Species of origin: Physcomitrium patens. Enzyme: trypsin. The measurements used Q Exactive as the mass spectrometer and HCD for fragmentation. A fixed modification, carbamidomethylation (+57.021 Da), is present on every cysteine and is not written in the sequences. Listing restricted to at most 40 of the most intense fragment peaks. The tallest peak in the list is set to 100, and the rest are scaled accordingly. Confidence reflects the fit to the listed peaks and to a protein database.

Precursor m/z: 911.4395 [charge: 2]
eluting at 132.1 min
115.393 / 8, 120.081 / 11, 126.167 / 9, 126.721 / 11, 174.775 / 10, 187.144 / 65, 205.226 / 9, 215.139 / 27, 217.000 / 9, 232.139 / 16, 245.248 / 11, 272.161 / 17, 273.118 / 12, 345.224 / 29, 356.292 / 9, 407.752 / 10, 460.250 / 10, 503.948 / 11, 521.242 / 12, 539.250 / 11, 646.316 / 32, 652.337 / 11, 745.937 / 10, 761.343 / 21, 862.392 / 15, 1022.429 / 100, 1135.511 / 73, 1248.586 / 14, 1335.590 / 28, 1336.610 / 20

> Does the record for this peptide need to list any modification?
Negative.

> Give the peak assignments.
232.139 is y2 | 345.224 is y3 | 460.250 is y4 | 646.316 is y6 | 761.343 is y7 | 862.392 is y8 | 1022.429 is y9 | 1135.511 is y10 | 1248.586 is y11 | 215.139 is b2 | 272.161 is b3 | 187.144 is a2 | 273.118 is internal GNT

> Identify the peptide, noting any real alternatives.
TLGNTSLICTDGEDLGR
Posterior probability: 99%

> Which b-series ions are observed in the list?
b2 and b3.

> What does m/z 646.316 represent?
The identity of the m/z 646.316 peak is y6: the last 6 residues (GEDLGR), charge 1+.

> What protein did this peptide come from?
PPIase cyclophilin-type domain-containing protein (LOC112291725, A0A2K1JFZ6), residues 140 to 156.